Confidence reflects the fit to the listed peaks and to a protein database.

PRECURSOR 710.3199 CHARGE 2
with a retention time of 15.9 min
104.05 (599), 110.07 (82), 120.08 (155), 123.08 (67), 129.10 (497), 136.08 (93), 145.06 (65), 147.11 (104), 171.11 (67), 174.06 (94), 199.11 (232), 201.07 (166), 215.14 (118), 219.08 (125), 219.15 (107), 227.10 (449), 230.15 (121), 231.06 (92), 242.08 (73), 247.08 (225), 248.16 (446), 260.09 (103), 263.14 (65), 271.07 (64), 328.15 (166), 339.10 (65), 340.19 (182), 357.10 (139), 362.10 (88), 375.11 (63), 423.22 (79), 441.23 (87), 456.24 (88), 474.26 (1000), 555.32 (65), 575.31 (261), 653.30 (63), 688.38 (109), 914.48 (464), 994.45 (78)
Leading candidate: MDDGSPELTPETK
Reliability: firm
PTMs: none | Chemical formula: C58H94N14O25S | Monoisotopic mass: 1418.6235 Da | Intensity explained: 81% | Bonds covered: 8 of 12
Peak labels:
mz,ion
104.05,imm. M
129.10,y1-H2O
145.06,internal GS
147.11,y1
171.11,internal TP-CO
199.11,internal TP
215.14,internal LT
219.08,a2
227.10,internal PE
230.15,y2-H2O
231.06,internal DD
242.08,internal DGS-H2O
247.08,b2
248.16,y2
260.09,internal DGS
328.15,internal TPE
340.19,internal PEL
362.10,b3
375.11,internal DDGS
441.23,internal PELT
456.24,y4-H2O
474.26,y4
575.31,y5
688.38,y6
914.48,y8

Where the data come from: Organism(s): Nitrospira moscoviensis. Proteins were subjected to digestion with chymotrypsin. Mass spectrometer: Q Exactive.